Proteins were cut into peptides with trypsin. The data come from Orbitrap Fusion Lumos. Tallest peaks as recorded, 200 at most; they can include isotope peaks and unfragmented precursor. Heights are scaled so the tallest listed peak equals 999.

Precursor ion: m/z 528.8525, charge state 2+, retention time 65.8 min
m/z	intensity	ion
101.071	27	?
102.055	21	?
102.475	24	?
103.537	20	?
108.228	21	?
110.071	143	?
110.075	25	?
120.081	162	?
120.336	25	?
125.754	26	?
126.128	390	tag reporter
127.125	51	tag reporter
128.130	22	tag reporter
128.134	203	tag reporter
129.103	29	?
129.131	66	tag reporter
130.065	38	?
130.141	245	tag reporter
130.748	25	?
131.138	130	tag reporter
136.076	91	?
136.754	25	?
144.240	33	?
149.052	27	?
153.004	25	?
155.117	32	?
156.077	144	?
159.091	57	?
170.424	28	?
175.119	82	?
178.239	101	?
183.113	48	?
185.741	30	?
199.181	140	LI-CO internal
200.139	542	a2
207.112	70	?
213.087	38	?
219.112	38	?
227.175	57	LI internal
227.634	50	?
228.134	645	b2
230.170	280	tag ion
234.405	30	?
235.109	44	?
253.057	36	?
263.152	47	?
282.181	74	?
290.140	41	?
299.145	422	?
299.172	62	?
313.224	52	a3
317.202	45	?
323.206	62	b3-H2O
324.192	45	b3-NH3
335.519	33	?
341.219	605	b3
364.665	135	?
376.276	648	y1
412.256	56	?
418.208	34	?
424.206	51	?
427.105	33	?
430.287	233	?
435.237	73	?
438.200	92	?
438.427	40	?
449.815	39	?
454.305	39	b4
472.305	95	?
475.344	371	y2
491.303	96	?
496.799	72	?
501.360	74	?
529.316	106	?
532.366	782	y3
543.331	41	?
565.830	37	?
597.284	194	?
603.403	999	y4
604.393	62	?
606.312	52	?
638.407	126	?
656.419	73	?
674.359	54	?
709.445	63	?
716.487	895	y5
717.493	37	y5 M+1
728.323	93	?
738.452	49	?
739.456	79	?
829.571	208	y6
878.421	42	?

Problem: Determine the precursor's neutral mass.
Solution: In daltons, 1055.690, from (m/z − 1.00728) × 2.

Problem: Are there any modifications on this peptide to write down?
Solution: Yes, the peptide has a TMT 6/10/11-plex tag on K8.

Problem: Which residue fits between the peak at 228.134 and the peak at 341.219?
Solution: Peak-to-peak difference 113.085; matches leucine or isoleucine (L/I), residue mass 113.084.

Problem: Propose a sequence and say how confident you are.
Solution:
- NLILAGVK[TMT6plex] | near certain

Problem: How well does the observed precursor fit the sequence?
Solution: The theoretical m/z is 528.8526, which gives an error of -0.1 ppm.

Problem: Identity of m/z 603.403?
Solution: Peak at m/z 603.403, assigned y4: the last 4 residues (AGVK), charge 1+.